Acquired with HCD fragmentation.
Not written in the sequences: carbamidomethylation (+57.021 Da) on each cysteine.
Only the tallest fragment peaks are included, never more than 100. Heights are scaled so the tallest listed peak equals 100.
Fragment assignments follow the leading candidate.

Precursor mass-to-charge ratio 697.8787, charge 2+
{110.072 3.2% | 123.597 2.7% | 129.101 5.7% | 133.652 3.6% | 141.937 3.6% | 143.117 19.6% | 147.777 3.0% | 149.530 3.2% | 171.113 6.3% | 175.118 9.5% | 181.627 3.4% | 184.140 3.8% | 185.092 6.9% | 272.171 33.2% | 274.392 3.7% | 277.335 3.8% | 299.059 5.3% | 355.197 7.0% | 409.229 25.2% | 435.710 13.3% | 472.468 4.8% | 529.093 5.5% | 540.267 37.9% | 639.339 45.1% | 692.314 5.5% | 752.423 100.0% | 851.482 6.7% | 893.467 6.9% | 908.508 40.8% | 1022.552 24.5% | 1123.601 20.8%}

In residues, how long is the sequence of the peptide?
The peptide is 13 residues long.

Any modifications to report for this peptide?
No reportable modification.

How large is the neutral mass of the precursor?
It is 1393.743 Da, since (m/z − 1.00728) × 2 gives that value.

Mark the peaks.
175.12 = y1 | 272.17 = y2 | 409.23 = y3 | 540.27 = y4 | 639.34 = y5 | 752.42 = y6 | 851.48 = y7 | 908.51 = y8 | 1022.55 = y9 | 171.11 = b2 | 1123.60 = b11 | 355.20 = b4-H2O | 143.12 = a2 | 110.07 = imm H

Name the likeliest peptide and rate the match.
GLTTNGVLVMHPR, almost certain

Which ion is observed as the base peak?
Assignment for m/z 752.423: y6, i.e. the last 6 residues (LVMHPR), charge 1+.